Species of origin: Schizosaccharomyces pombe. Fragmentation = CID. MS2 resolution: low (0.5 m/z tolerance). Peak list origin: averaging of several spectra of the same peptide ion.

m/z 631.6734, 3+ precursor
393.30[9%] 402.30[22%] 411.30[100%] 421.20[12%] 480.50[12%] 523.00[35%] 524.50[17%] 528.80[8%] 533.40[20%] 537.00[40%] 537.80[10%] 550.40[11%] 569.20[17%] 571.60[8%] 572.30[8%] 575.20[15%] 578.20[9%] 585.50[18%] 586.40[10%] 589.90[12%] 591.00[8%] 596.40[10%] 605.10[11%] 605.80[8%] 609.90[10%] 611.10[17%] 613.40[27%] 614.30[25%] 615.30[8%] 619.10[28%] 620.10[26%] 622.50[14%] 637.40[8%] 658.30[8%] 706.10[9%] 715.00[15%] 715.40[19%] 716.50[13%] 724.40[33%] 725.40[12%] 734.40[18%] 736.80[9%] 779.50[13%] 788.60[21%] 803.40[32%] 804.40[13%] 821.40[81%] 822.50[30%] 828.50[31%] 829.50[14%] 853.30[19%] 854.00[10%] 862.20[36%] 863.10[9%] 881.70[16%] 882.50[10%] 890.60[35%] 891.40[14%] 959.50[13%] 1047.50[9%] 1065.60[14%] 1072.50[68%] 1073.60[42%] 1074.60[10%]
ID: IGFFLHIPFPSSEVFR
Conf.: confident, 99%
Other contenders: nothing close
PTMs: none; Calculated mass: 1891.9985 Da; Protein: Putative alpha,alpha-trehalose-phosphate synthase [UDP-forming] 106 kDa subunit (SPAC2E11.16c, O14081); Protein positions: 350-365
Fragment matches:
y3 +VFR	421.20
y4 +E	550.40
y5 +S	637.40
y6 +S	724.40
y7 +P	821.40
y7^2+	411.30
y9 +PF	1065.60
y9^2+	533.40
y10^2+ +I	589.90
y11^2+ +H	658.30
y12^2+ +L	715.00
y13^2+ +F	788.60
y14^2+ +F	862.20
y15^2+ +G	890.60
b6	715.40
b7 +I	828.50
b9 +PF	1072.50
b9^2+	537.00
b10^2+ +P	585.50
b13^2+ +SSE	736.80
y7-H2O	803.40
y6 isotope	725.40
y7 isotope	822.50
b7 isotope	829.50
b9 isotope	1073.60